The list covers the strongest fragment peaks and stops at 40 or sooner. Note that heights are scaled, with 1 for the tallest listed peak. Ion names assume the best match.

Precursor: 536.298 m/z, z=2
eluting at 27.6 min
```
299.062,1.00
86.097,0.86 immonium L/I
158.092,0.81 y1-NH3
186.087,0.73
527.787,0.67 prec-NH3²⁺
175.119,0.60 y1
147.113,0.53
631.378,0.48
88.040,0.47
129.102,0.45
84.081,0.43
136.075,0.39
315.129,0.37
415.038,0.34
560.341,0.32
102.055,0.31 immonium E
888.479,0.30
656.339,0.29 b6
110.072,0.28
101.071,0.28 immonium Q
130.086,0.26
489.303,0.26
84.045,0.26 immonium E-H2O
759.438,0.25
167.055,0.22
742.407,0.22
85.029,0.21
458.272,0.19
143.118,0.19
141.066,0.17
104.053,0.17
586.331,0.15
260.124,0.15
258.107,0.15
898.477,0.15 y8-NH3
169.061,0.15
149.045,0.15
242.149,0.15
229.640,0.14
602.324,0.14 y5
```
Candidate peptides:
* RALEGELQR, probability 90%
Monoisotopic mass: 1070.5833 Da | Intensity explained: 32% | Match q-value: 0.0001 | Observed mass: 1070.581 Da | Order not shown by the fragments: R1-E4, G5-E6, L7-Q8
Looks chimeric with: NAEQAATQLK, 2+, precursor 537.28. Ions: 147.113 y1 | 186.087 b2 | 315.129 b3 | 489.303 y4 | 560.341 y5 | 631.378 y6 | 759.438 y7 | 888.479 y8

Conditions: Sample: Mus musculus. Sample conditions: material: retina; genotype: wild type; health: healthy; time: postnatal day 38; setting: dark rearing to postnatal day 28, then cyclic light rearing for 9 days; sex: female. Protein digestion was performed with trypsin. Fragment spectra were generated by HCD and measured on Q Exactive.